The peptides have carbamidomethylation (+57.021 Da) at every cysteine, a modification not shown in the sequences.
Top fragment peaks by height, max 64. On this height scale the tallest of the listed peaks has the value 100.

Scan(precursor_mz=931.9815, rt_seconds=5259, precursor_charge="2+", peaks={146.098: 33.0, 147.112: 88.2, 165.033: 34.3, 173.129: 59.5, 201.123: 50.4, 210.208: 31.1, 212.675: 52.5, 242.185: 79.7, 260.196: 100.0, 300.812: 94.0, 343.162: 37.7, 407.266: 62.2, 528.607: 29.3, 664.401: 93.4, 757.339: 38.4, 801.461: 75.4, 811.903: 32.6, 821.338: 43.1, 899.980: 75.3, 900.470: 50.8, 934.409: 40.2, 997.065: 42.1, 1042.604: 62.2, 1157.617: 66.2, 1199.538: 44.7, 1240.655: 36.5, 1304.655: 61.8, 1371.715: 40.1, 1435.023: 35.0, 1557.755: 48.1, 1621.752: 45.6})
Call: LKGEM(+15.99)MDLQHGSLFLK (low, 50%) / LKGEMM(+15.99)DLQHGSLFLK (low, 50%)
What each peak is, assuming the first: 147.112 = y1+; 173.129 = int SL-CO; 201.123 = int SL; 242.185 = b2+; 260.196 = y2+; 407.266 = y3+; 664.401 = y6+; 801.461 = y7+; 821.338 = b7+; 899.980 = precursor-CH4SO++; 1042.604 = y9+; 1157.617 = y10+; 1199.538 = b10+; 1621.752 = y14+

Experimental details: Organism: Rattus norvegicus. Sample details: strain: Sprague-Dawley; material: liver; treatment: none (standard diet alone); dose: 0 mg/kg body weight; medium: standard diet; time: 12 weeks. Digestion protease: trypsin. For these measurements the instrument was Q Exactive and fragmentation was done by HCD.